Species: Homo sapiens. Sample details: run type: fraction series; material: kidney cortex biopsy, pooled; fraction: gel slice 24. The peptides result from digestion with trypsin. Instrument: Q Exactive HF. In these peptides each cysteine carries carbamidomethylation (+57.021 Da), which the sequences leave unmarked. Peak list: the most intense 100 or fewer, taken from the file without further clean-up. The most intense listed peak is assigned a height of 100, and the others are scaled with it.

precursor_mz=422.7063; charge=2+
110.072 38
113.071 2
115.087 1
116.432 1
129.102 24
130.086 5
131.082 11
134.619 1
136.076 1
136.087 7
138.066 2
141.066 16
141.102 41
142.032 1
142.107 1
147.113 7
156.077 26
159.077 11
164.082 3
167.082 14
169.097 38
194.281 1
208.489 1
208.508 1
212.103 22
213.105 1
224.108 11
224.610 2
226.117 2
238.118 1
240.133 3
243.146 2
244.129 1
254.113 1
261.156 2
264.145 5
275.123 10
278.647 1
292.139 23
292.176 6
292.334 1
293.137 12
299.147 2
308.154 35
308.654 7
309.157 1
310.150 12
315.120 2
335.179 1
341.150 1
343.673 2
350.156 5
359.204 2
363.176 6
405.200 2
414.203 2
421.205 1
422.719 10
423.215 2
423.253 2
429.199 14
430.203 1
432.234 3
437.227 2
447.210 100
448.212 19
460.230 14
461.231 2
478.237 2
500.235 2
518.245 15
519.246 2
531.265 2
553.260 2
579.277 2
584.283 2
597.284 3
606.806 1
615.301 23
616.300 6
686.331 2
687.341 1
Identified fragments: 110.07 -> immonium H, 131.08 -> a2, 138.07 -> y1-H2O, 141.07 -> b2-H2O, 141.10 -> internal AP-CO, 142.11 -> internal AP-CO isotope, 156.08 -> y1, 159.08 -> b2, 169.10 -> internal AP, 212.10 -> b3-H2O, 213.11 -> b3-H2O isotope, 224.11 -> y4++, 224.61 -> y4++ isotope, 226.12 -> internal APG, 240.13 -> internal APA, 275.12 -> y2-H2O, 292.14 -> internal PGH, 293.14 -> y2, 308.15 -> y6++, 308.65 -> y6++ isotope, 309.16 -> y6++ 2nd isotope, 343.67 -> y7++, 350.16 -> y3, 363.18 -> internal APGH, 429.20 -> y4-H2O, 430.20 -> y4-H2O isotope, 447.21 -> y4, 448.21 -> y4 isotope, 460.23 -> internal PAPGH, 461.23 -> internal PAPGH isotope, 518.25 -> y5, 519.25 -> y5 isotope, 615.30 -> y6, 616.30 -> y6 isotope, 686.33 -> y7, 687.34 -> y7 isotope
Matches: {"ASAPAPGHH": "confident"}
Calculated mass: 843.3987 Da; Mass error: -0.8 ppm; From protein: ATP synthase F(0) complex subunit j, mitochondrial (ATP5MJ, P56378); Stretches of unproven order: A1-S2